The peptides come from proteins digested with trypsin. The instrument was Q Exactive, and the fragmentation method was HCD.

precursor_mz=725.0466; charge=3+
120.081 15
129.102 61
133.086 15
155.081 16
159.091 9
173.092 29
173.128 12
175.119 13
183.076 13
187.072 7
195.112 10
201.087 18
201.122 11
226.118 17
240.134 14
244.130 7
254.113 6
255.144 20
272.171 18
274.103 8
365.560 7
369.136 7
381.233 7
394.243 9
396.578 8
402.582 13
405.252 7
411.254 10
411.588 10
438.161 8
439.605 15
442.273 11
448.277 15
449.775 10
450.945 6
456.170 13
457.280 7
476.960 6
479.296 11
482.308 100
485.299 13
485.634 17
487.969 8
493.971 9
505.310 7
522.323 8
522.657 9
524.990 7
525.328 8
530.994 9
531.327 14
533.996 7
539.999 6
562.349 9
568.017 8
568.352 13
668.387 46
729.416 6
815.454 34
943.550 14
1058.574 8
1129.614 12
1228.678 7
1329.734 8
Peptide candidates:
  EAADSLEKTVADKFWPLPR (0.99)
PTMs: none
Formula: C99H153N25O30
Theoretical neutral mass: 2172.1215 Da
Intensity explained: 50%
Observed mass: 2172.118 Da
Stretches of unproven order: E1-A2, A3-E7, P16-L17
Fragment annotation:
120.081 → imm F
159.091 → imm W
173.092 → a2+
173.128 → internal SL-CO
175.119 → y1+
183.076 → b2-H2O+
187.072 → internal AD
201.087 → b2+
201.122 → internal SL
244.130 → a3+
254.113 → b3-H2O+
255.144 → y2-NH3+
272.171 → y2+
274.103 → internal ADS
369.136 → b4-H2O+
456.170 → b5-H2O+
482.308 → y4+
668.387 → y5+
729.416 → y12++
815.454 → y6+
943.550 → y7+
1058.574 → y8+
1129.614 → y9+
1228.678 → y10+
1329.734 → y11+